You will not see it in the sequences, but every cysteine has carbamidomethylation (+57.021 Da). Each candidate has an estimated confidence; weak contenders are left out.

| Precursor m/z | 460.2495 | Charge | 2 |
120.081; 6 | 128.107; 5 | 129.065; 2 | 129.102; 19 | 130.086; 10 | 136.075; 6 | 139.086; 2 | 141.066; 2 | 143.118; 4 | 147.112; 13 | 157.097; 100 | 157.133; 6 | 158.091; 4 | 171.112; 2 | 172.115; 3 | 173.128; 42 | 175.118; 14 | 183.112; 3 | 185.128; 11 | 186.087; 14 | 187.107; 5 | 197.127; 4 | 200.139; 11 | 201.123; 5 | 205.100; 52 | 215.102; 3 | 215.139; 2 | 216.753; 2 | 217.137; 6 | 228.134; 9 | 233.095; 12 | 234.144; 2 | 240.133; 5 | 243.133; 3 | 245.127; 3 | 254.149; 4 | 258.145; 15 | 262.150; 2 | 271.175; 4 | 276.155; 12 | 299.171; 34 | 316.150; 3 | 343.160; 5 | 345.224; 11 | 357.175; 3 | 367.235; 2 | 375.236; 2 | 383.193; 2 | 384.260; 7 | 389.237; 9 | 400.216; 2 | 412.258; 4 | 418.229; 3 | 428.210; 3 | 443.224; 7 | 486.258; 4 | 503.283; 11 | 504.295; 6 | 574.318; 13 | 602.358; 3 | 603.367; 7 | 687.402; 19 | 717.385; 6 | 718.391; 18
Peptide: TMLANIEK 0.99
Modifications: none | Molecular formula: C39H70N10O13S | Precursor mass error: -0.0 ppm | Explained intensity: 38% | Bonds covered: 6 of 7 | Protein match: Outer membrane protein assembly factor BamA (yaeT, B4F262) | Neutral mass: 918.484 Da | Stretches of unproven order: T1-M2
Interpreted peaks:
  129.102 y1-H2O
  130.086 y1-NH3
  147.112 y1
  205.100 a2
  233.095 b2
  258.145 y2-H2O
  276.155 y2
  299.171 int. LAN
  357.175 int. NIE
  389.237 y3
  412.258 int. LANI
  428.210 int. ANIE
  486.258 y4-NH3
  503.283 y4
  574.318 y5
  687.402 y6
Another precursor seems to contribute: SIDVQISR/2 at m/z 459.26, with y1 175.118, b2 201.123, y2 262.150, b3 316.150, y3 375.236, y5 602.358, y6 717.385

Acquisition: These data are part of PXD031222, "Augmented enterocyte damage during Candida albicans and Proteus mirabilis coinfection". Species in the dataset: Candida albicans and Proteus mirabilis HI4320. Conditions of this sample: strain: HI4320; medium: KBM cell culture medium; treatment: none (unconditioned medium); time: 5 h. For digestion, trypsin was used. Acquired on Q Exactive HF.